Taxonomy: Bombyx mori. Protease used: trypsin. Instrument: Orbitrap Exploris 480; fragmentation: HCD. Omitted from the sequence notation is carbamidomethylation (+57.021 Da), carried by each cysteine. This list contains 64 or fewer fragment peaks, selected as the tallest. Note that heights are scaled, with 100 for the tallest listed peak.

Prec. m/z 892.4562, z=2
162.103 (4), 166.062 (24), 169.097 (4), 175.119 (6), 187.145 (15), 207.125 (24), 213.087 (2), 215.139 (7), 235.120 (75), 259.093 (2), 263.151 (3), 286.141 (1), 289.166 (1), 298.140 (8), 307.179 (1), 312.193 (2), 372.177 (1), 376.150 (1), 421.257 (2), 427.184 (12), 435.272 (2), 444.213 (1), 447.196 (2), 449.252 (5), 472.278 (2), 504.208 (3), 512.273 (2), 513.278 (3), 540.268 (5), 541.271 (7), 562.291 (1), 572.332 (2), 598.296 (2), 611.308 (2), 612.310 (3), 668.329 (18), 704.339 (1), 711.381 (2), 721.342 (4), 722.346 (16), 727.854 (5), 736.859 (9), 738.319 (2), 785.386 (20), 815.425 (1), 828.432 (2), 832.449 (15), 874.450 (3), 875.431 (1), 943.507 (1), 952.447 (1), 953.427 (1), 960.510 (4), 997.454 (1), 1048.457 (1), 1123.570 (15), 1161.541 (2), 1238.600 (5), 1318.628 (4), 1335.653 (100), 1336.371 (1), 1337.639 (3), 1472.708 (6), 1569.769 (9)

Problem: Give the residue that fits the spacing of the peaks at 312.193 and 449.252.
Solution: Here the gap is 137.059, a match for histidine (H) with its residue mass of 137.059.

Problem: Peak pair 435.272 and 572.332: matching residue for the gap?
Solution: It works out to 137.060, which fits histidine (H) (residue mass 137.059).

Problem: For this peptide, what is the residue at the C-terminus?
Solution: Residue: arginine (R).

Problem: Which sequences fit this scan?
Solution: TIPHPDYQPYHFLR (90%)

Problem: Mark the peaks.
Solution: 175.119 = y1; 187.145 = a2; 207.125 = internal PH-CO; 213.087 = internal PD; 215.139 = b2; 235.120 = internal PH; 312.193 = b3; 376.150 = internal PDY; 421.257 = a4; 435.272 = y3; 447.196 = internal PHPD; 449.252 = b4; 504.208 = internal PDYQ; 562.291 = y8 2+; 572.332 = y4; 668.329 = y10 2+; 727.854 = y11-H2O 2+; 736.859 = y11 2+; 738.319 = internal PHPDYQ; 785.386 = y12 2+; 815.425 = y6-NH3; 832.449 = y6; 952.447 = b8; 960.510 = y7; 1123.570 = y8; 1238.600 = y9; 1318.628 = y10-NH3; 1335.653 = y10; 1472.708 = y11; 1569.769 = y12